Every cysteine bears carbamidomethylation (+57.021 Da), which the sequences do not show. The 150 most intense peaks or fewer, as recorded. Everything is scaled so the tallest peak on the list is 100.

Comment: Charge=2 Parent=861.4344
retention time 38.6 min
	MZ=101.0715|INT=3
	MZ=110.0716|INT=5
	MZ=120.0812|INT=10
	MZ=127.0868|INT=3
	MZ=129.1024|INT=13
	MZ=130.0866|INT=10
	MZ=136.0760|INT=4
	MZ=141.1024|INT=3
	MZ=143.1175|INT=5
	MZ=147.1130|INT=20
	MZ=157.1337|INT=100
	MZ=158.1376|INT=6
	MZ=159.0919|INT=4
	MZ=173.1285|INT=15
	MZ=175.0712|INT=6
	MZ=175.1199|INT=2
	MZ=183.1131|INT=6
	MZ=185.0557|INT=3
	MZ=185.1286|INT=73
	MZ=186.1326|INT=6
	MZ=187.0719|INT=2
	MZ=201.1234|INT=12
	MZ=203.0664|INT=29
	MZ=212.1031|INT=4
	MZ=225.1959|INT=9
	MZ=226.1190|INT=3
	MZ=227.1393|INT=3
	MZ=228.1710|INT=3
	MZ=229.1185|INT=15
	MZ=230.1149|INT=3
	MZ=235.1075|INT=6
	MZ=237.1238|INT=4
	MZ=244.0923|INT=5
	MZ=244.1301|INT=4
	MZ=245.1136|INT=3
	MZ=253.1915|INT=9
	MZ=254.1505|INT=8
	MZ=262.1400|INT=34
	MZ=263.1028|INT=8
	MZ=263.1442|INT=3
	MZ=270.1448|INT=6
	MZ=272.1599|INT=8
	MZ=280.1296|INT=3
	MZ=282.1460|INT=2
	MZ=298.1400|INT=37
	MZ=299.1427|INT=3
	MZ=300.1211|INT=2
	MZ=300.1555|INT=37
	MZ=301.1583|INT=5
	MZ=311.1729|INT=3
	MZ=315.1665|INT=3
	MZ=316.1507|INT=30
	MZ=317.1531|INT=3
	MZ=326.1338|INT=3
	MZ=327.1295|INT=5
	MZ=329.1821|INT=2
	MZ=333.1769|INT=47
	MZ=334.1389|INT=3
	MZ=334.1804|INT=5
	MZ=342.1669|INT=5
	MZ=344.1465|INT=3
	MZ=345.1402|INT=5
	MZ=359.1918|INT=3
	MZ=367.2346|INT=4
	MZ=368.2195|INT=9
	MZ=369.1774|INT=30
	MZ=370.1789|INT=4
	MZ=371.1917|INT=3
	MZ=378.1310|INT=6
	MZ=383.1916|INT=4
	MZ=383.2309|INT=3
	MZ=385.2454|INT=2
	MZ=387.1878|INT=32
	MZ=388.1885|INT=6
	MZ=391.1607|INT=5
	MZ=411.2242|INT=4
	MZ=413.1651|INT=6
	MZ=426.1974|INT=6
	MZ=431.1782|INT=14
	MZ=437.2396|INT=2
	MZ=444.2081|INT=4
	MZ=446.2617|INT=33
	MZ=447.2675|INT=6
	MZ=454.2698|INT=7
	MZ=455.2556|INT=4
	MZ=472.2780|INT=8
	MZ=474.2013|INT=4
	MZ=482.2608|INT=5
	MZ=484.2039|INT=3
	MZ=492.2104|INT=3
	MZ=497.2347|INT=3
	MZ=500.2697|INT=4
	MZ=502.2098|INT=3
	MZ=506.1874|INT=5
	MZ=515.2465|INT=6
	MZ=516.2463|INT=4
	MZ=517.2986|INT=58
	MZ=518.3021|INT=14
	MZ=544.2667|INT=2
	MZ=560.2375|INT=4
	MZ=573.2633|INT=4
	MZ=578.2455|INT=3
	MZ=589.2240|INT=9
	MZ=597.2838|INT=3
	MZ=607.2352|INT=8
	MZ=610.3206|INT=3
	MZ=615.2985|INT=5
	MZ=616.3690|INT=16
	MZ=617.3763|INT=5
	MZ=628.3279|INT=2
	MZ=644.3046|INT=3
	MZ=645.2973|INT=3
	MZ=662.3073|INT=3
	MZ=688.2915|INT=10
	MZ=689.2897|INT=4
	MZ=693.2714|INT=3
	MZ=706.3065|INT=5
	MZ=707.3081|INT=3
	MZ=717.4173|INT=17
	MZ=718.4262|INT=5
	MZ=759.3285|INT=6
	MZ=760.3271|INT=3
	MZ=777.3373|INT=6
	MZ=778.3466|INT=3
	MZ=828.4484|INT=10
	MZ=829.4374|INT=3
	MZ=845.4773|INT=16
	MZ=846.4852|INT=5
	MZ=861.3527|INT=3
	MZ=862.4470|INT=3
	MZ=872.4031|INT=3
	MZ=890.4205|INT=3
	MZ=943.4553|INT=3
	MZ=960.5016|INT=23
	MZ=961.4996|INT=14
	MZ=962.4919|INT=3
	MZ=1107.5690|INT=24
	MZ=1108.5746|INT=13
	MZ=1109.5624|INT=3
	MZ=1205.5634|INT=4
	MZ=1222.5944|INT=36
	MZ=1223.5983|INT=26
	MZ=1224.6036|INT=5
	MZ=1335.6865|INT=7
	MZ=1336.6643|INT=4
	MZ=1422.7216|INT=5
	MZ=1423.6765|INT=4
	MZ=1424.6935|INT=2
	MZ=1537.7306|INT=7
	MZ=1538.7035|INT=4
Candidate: ALDSLDFDQTVALADK
Estimated probability: 99%
Alternatives: none
PTMs: none
Elemental formula: C75H120N18O28
Monoisotopic mass: 1720.8519 Da
Error: +1.3 ppm
Matched intensity: 76%
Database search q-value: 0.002
Measured neutral mass: 1720.854 Da
Termini: one end was not made by the enzyme
Stretches of unproven order: A1-L2
Identified fragments: Q immonium 101.07, F immonium 120.08, y1-H2O 129.10, y1-NH3 130.09, y1 147.11, a2 157.13, a2 13C 158.14, int(SL-CO) 173.13, int(DS-CO) 175.07, int(SL-H2O) 183.11, int(DS-H2O) 185.06, b2 185.13, b2 13C 186.13, int(AD) 187.07, int(SL) 201.12, int(DS) 203.07, int(QT-H2O) 212.10, int(LD) 229.12, int(QT) 230.11, int(DF-CO) 235.11, int(DQ) 244.09, y2-H2O 244.13, y2-NH3 245.11, y2 262.14, int(DF) 263.10, y2 13C 263.14, a3 272.16, b3-H2O 282.15, b3 300.16, b3 13C 301.16, int(QTV-H2O) 311.17, y3-H2O 315.17, y3-NH3 316.15, y3-NH3 13C 317.15, int(DQT-H2O) 327.13, int(QTV) 329.18, y3 333.18, y3 13C 334.18, int(DQT) 345.14, a4 359.19, b4-H2O 369.18, b4-H2O 13C 370.18, int(ALAD) 371.19, int(DFD) 378.13, int(TVAL) 385.25, b4 387.19, b4 13C 388.19, int(FDQ) 391.16, int(DSLD) 431.18, int(DQTV) 444.21, y4 446.26, y4 13C 447.27, a5 472.28, b5-H2O 482.26, int(FDQT) 492.21, b5 500.27, int(DFDQ) 506.19, y5 517.30, y5 13C 518.30, b6-H2O 597.28, b6 615.30, y6 616.37, y6 13C 617.38, y7 717.42, y7 13C 718.43, y8-NH3 828.45, y8 845.48, y8 13C 846.49, y9 960.50, y9 13C 961.50, y10 1107.57, y10 13C 1108.57, b11 1205.56, y11 1222.59, y11 13C 1223.60, y11 13C2 1224.60, y12 1335.69, y13 1422.72, y14 1537.73

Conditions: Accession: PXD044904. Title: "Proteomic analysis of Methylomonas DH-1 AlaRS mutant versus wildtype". Sample from Methylomonas sp. Cell lysate proteins (100 µg) in TEAB reduced with DTT, alkylated with IAA, trypsin-digested, desalted on Oasis HLB; nanoLC on PepMap C18 50 cm, 130 min gradient; Q Exactive Plus positive mode, data-dependent top 12. Sample conditions: strain: DH-1; material: cells; medium: nitrate mineral salts medium with 20% methane. Protein cleavage by trypsin. Mass spectrometer: Q Exactive Plus. Fragmentation method: HCD.